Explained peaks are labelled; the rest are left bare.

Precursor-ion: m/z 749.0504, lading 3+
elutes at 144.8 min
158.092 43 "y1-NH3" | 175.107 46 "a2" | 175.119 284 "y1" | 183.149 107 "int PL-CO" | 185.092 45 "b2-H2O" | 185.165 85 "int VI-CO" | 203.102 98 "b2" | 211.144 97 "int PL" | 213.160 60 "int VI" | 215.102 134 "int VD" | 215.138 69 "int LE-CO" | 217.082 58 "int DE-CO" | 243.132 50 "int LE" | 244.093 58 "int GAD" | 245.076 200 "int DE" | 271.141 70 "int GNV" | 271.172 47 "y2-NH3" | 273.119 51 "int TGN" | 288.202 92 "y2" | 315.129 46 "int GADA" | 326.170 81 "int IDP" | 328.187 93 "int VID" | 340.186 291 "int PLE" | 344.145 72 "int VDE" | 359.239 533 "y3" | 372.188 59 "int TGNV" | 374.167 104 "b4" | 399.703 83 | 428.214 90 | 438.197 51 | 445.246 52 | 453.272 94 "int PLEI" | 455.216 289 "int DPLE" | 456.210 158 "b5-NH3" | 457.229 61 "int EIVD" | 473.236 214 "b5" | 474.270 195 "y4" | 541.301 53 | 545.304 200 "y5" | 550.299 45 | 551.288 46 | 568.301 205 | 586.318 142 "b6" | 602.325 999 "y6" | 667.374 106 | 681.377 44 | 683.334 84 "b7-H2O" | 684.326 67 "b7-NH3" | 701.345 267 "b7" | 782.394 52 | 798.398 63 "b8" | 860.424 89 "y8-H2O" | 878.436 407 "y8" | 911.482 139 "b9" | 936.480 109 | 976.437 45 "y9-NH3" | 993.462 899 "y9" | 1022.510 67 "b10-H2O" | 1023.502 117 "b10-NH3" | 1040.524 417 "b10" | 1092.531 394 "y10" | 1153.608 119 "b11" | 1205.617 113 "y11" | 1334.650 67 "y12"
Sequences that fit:
1) TTGNVIDPLEIVDEFGADALR [secure]
Mods: none; Molecular formula: C98H157N25O35; Mass error: +0.9 ppm; Explained intensity: 90%; Cleavages seen: 17 of 20; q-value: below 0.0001; Stretches of unproven order: G3-N4, E14-F15

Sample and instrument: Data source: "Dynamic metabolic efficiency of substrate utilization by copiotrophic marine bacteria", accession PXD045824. Species in the dataset: Alteromonas macleodii and Ruegeria pomeroyi DSS-3. Protease for the digest: trypsin. Spectra were acquired on Orbitrap Fusion.